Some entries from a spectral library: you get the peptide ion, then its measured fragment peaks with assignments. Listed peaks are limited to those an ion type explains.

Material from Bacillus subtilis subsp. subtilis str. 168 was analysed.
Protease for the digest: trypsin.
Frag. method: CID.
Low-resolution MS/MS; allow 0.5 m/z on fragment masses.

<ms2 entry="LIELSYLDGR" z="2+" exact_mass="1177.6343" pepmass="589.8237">
<mzs>199.1 227.1 232.2 347.2 356.2 441.4 460.3 469.3 533.3 538.3 556.4 580.7 623.3 701.4 710.4 719.5 823.5 832.5 934.4 947.6 952.5</mzs>
<intensities>18 18 7 16 22 6 25 18 4 4 12 26 32 7 61 7 42 8 7 8 100</intensities>
<annotation>"a2" "b2" "y2" "y3" "b3" "a4" "y4" "b4" "y9^2+" "b5-18" "b5" "precursor-18^2+" "y5" "b6-18" "y6" "b6" "y7" "b7" "y8-18" "b8" "y8"</annotation>
</ms2>
Estimated probability: 0.99

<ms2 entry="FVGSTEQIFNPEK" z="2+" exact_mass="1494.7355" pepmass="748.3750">
<mzs>373.1 474.3 487.2 488.3 616.3 617.3 634.4 739.5 862.6 875.6 991.6 1004.6 1009.6 1105.7 1123.6 1249.7</mzs>
<intensities>35 17 51 14 41 94 42 100 13 21 14 16 16 24 20 66</intensities>
<annotation>"y3 or b4-18" "b5-18" "y4" "y4 isotope" "y5-18 or y11-18^2+" "y5-17" "y5" "precursor-18^2+" "b8" "y7" "b9-18" "y8" "b9" "y9" "b10" "y11"</annotation>
</ms2>
Estimated probability: 0.99